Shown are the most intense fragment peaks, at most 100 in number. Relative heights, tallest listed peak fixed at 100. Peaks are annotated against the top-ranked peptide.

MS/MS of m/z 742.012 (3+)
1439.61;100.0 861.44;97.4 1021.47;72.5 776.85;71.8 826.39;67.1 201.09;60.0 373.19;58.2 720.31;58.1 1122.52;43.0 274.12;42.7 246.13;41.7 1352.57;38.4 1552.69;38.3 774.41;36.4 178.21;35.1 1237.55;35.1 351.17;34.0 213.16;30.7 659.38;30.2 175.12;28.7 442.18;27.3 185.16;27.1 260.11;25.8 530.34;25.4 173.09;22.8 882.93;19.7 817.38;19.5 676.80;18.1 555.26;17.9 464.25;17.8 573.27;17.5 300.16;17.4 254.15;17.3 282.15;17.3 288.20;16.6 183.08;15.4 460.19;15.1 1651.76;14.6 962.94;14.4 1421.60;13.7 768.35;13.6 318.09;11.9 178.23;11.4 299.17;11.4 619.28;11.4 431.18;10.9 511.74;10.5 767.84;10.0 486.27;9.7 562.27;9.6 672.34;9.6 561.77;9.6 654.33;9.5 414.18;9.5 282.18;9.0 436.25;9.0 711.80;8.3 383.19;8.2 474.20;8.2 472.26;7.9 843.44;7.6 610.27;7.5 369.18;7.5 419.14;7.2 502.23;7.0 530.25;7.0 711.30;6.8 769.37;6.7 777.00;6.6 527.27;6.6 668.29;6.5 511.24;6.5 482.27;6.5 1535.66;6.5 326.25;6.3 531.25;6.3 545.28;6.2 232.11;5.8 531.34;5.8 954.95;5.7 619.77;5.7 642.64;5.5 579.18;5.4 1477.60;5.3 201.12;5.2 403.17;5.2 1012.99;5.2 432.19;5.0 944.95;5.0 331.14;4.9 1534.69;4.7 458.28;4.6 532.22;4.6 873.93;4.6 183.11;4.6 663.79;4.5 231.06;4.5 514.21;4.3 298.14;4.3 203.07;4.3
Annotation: 173.09 is a2, 175.12 is y1, 183.08 is b2-18, 183.11 is int LS-18, 185.16 is int IV-28, 201.09 is b2, 201.12 is int LS, 203.07 is int SD, 213.16 is int IV, 231.06 is int DD, 232.11 is int VC(cam)-28, 246.13 is int C(cam)I-28, 260.11 is int VC(cam), 274.12 is int C(cam)I, 282.15 is b3-18, 288.20 is y2, 300.16 is b3, 318.09 is int SDD, 326.25 is int IVL, 331.14 is int AVC(cam), 373.19 is int VC(cam)I, 419.14 is int SDDT, 431.18 is int LSDD, 432.19 is a4, 442.18 is b4-18, 460.19 is b4, 472.26 is int VC(cam)IV, 486.27 is int C(cam)IVL, 502.23 is y7-18^2+, 511.24 is y7^2+, 530.34 is y3, 545.28 is a5, 555.26 is b5-18, 561.77 is y8^2+, 562.27 is y8^2+ iso1, 573.27 is b5, 610.27 is y9-18^2+, 619.28 is y9^2+, 654.33 is b6-18, 659.38 is y4, 672.34 is b6, 676.80 is y10^2+, 711.30 is y11-18^2+, 711.80 is y11-17^2+, 720.31 is y11^2+, 767.84 is y12-18^2+, 768.35 is y12-18^2+ iso1, 774.41 is y5, 776.85 is y12^2+, 817.38 is y13-18^2+, 826.39 is y13^2+, 843.44 is y6-18, 861.44 is y6, 873.93 is y14-18^2+, 882.93 is y14^2+, 962.94 is y15^2+, 1021.47 is y7, 1122.52 is y8, 1237.55 is y9, 1352.57 is y10, 1421.60 is y11-18, 1439.61 is y11, 1534.69 is y12-18, 1535.66 is y12-17, 1552.69 is y12, 1651.76 is y13
Sequence: EAVC(cam)IVLSDDTC(cam)SDEK(gg)IR
P(correct): 99%
Lower-ranked matches: none in contention
Molecular formula: C89H150N26O36S2
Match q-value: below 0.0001
Protein match: Transitional endoplasmic reticulum ATPase (VCP, P55072)
Species: Homo sapiens
Order taken from the database: E1-A2

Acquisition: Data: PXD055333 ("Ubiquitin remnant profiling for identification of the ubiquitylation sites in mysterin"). The sample was taken from Homo sapiens. Sample conditions: strain: HEK293T; material: cells; genotype: mysterin wild type overexpression; extract: K-ε-GG ubiquitin remnant peptide enrichment. Cleaved with trypsin. For these measurements the instrument was Orbitrap Fusion Lumos and fragmentation was done by HCD.